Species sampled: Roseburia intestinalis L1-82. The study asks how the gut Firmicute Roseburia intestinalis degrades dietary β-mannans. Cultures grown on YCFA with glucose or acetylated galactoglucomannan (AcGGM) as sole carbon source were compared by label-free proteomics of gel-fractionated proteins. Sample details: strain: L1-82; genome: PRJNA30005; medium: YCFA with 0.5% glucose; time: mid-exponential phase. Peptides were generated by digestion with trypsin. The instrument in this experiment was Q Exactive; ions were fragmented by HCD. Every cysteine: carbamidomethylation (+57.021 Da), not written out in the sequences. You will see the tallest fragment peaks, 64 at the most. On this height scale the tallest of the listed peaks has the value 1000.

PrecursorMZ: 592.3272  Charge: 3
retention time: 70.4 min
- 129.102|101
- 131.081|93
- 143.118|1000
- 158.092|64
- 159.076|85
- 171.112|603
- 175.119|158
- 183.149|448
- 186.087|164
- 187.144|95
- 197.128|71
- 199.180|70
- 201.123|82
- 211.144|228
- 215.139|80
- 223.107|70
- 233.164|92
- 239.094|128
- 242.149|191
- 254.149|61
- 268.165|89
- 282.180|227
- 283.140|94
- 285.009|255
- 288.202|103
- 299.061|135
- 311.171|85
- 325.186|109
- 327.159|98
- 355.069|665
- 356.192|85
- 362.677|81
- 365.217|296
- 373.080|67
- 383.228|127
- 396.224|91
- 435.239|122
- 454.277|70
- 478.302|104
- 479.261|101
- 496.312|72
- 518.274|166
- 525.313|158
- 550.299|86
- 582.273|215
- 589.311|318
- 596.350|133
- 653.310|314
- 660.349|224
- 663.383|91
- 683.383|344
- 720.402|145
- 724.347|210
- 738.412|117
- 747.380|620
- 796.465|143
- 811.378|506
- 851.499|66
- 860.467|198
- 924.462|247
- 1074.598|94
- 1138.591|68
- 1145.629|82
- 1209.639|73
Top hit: GIANPIATILSAAM(ox)M(ox)LR
Match confidence: 99%
Mass error: +6.6 ppm | Stretches of unproven order: G1-I2, P5-I6
Peaks accounted for: 143.118 is a2; 158.092 is y1-NH3; 171.112 is b2; 175.119 is y1; 242.149 is b3; 282.180 is PIA internal; 283.140 is ANP internal; 288.202 is y2; 325.186 is NPI internal; 327.159 is y5++; 356.192 is b4; 362.677 is y6++; 383.228 is PIAT internal; 396.224 is IANP internal; 435.239 is y3; 496.312 is PIATI internal; 518.274 is y4-CH4SO; 582.273 is y4; 589.311 is y5-CH4SO; 653.310 is y5; 660.349 is y6-CH4SO; 720.402 is b8-H2O; 724.347 is y6; 738.412 is b8; 747.380 is y7-CH4SO; 811.378 is y7; 851.499 is b9; 860.467 is y8-CH4SO; 924.462 is y8; 1074.598 is y10-CH4SO; 1138.591 is y10; 1145.629 is y11-CH4SO; 1209.639 is y11